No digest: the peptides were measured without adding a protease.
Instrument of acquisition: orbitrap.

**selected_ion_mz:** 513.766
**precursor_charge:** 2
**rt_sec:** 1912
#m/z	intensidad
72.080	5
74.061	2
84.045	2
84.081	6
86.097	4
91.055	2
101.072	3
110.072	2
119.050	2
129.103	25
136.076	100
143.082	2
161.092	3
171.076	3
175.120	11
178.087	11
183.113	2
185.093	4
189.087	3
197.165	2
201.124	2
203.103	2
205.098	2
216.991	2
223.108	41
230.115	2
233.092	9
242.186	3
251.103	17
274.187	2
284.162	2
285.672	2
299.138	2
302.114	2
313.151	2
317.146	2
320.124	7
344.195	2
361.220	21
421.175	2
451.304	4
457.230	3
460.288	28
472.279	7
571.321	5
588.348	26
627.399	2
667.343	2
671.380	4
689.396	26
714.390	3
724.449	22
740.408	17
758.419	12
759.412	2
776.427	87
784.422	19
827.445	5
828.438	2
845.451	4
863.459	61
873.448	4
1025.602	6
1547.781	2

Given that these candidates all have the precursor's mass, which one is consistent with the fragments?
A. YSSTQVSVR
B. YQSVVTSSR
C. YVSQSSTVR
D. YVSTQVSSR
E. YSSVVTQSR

Select A (YSSTQVSVR).

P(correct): 99%
Peaks accounted for:
- 136.076: imm. Y
- 776.427: y7+
- 863.459: y8+
- 223.108: a2+
- 460.288: y4+
- 689.396: y6+
- 588.348: y5+
- 361.220: y3+
- 251.103: b2+
- 758.419: y7-H2O+
- 175.120: y1+
- 233.092: b2-H2O+
- 320.124: b3-H2O+
- 72.080: imm. V
- 571.321: y5-NH3+
- 845.451: y8-H2O+
- 671.380: y6-H2O+
- 101.072: imm. Q
- 189.087: int. ST
- 161.092: int. ST-CO
- 171.076: int. ST-H2O
- 74.061: imm. T
- 285.672: y5-H2O++
- 230.115: int. TQ
- 274.187: y2+
- 84.045: imm. Q-NH3
- 344.195: y3-NH3+
- 299.138: int. STQ-H2O
- 421.175: b4-H2O+
- 317.146: int. STQ